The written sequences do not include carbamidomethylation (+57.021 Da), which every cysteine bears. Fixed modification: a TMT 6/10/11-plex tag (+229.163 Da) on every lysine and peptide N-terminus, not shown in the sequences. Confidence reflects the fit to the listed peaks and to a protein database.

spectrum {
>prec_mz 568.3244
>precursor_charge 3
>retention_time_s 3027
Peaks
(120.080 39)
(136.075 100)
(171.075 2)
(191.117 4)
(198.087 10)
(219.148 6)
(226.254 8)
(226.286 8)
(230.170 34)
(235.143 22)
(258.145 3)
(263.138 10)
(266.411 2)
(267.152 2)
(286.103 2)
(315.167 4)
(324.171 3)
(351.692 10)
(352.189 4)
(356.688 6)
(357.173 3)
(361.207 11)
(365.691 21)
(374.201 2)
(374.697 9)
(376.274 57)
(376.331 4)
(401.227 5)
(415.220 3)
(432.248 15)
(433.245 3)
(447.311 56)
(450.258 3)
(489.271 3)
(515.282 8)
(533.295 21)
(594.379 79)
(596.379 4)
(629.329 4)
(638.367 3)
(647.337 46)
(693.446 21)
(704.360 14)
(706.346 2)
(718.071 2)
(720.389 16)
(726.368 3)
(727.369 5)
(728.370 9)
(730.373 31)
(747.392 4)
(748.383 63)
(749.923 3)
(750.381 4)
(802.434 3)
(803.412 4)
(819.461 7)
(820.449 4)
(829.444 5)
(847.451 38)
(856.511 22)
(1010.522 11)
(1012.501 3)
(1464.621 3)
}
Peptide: MATNTVYVFAK
Posterior probability: 0.99
PTMs: only the fixed ones
Formula: C73[13C]8H129N15[15N]2O20S
Precursor error: -0.9 ppm
Cleavages seen: 10 of 10
Observed mass: 1701.951 Da
Stretches of unproven order: none
Identified fragments: 136.075 immonium Y | 594.379 y3+ | 748.383 b5+ | 376.274 y1+ | 447.311 y2+ | 647.337 b4+ | 120.080 immonium F | 847.451 b6+ | 230.170 tag ion | 730.373 b5-H2O+ | 856.511 y5+ | 235.143 int. VY-CO | 693.446 y4+ | 533.295 b3+ | 720.389 a5+ | 432.248 b2+ | 361.207 b1+ | 1010.522 b7+ | 263.138 int. VY | 515.282 b3-H2O+ | 819.461 a6+ | 829.444 b6-H2O+ | 315.167 int. NTV | 629.329 b4-H2O+

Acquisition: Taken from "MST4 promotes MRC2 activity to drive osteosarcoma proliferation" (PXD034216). The sample was prepared from Homo sapiens. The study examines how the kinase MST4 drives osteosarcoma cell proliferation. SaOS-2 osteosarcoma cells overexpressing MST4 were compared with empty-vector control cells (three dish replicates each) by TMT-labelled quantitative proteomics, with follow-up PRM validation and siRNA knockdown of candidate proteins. Recorded for this sample: strain: SaOS-2; material: osteosarcoma cells; tmt mix: MST4 overexpression and empty vector control, three replicates each. Enzyme: trypsin. Instrument = Orbitrap Fusion; fragmentation = HCD.